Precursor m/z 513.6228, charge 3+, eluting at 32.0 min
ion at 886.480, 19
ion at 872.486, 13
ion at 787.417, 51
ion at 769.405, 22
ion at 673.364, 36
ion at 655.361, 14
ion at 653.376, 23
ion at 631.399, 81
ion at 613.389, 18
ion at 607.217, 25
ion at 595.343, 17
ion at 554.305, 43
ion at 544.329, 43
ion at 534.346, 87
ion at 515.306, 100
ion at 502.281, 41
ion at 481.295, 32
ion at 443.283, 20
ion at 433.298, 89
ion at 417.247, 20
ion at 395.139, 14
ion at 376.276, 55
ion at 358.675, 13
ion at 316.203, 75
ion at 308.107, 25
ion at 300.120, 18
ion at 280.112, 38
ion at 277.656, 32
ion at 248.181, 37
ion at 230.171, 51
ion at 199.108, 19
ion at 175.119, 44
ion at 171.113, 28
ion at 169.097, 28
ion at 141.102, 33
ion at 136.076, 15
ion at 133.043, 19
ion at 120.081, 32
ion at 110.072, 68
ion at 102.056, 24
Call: (tmt)-TGNLGN(deam)VVHIER
Estimated confidence: 85%
Modified residues: a TMT 6/10/11-plex tag on the N-terminus and deamidation on N6
Error: +3.3 ppm
Precursor neutral mass: 1537.847 Da
Stretches of unproven order: T1-N3, L4-N6, I10-E11
Ions assigned:
110.072,imm(H)
787.417,b6
230.171,whole tag
175.119,y1
554.305,y4
502.281,b3
277.656,y4^2+
102.056,imm(E)
653.376,y5
769.405,b6-H2O
417.247,y3
886.480,b7
655.361,b5-NH3

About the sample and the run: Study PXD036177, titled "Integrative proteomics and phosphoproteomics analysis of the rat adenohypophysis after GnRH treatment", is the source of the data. The sample was sourced from Rattus norvegicus. Sample conditions: material: adenohypophysis; multiplexed conditions: negative control and GnRH (gonadorelin) treated. Protease for the digest: trypsin. Peptides were fragmented with HCD and the spectra were recorded on Q Exactive HF.